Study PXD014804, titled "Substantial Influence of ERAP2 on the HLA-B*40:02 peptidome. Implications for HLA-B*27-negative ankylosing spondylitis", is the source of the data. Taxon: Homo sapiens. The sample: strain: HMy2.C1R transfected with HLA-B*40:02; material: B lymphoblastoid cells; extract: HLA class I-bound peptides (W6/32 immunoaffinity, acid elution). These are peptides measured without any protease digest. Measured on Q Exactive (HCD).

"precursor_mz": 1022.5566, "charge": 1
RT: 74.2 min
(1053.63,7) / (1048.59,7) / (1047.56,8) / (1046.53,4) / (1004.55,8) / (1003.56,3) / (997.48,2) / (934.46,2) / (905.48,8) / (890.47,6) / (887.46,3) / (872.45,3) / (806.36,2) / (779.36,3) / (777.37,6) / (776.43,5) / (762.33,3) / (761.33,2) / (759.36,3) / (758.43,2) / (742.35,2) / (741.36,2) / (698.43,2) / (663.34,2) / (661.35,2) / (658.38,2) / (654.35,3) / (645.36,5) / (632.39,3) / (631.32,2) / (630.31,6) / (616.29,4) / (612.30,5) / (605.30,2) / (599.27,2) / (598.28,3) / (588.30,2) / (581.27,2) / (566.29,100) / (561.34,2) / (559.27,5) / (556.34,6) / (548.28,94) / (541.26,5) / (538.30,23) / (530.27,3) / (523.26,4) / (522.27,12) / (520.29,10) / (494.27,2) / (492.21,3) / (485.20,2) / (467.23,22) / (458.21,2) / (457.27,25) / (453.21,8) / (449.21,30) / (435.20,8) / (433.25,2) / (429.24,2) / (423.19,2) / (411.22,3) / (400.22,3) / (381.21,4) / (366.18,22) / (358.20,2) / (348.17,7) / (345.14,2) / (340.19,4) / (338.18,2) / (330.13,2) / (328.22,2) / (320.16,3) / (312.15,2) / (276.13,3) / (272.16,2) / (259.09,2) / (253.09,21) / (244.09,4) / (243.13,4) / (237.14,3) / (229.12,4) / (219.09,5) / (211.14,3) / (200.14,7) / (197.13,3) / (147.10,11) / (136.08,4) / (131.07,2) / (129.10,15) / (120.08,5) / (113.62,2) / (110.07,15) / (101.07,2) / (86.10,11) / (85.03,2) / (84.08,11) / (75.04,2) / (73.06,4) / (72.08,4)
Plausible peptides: {"HDITVPLEV": "99%"}
Modified residues: none | Calculated mass: 1021.5444 Da | Intensity explained: 59% | Bond coverage: 7 of 8 | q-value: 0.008 | Organism: Homo sapiens | Observed mass: 1021.549 Da | Residues whose order the peaks leave open: H1-D2
Peaks accounted for: y4+ (457.27); y5+ (556.34); b2+ (253.09); b3+ (366.18); b4+ (467.23); b5+ (566.29); b6+ (663.34); b7+ (776.43); b8+ (905.48); y2-H2O+ (229.12); b4-H2O+ (449.21); b5-H2O+ (548.28); b7-H2O+ (758.43); b8-H2O+ (887.46); a3+ (338.18); a5+ (538.30); parent-H2O+ (1004.55); int(VP) (197.13); int(PL) (211.14); int(LE) (243.13); int(PLE) (340.19); int(DITV) (429.24); imm V (72.08); imm L/I (86.10); imm H (110.07)